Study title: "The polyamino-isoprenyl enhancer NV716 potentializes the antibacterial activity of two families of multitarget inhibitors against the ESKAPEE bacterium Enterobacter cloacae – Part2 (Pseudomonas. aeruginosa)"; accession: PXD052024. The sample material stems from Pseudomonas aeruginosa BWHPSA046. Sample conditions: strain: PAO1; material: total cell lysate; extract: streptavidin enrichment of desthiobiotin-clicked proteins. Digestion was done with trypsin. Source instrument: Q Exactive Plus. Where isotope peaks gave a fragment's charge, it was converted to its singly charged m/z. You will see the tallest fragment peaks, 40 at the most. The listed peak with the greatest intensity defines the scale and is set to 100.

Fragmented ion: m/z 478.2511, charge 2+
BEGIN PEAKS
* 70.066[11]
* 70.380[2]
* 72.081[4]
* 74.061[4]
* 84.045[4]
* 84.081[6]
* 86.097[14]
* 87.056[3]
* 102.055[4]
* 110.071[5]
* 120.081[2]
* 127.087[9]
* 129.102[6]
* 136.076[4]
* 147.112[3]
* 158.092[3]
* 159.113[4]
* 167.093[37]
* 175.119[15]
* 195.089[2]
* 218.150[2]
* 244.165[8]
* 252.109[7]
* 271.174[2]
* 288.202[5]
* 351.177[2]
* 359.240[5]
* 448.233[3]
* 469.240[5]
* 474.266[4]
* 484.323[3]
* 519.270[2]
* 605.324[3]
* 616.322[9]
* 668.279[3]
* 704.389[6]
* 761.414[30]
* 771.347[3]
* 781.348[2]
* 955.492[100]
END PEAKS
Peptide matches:
1. H(+57.02)GVSETLR, probability 50%
2. (+57.02)-HGVSETLR, probability 40%
Assigned peaks, assuming the first: V immonium 72.081, T immonium 74.061, E-H2O immonium 84.045, L/I immonium 86.097, E immonium 102.055, H immonium 110.071, y1-NH3 158.092, a1 167.093, y1 175.119, b2 252.109, y2-NH3 271.174, y2 288.202, b3 351.177, y5 605.324, y6 704.389, y7 761.414, precursor 955.492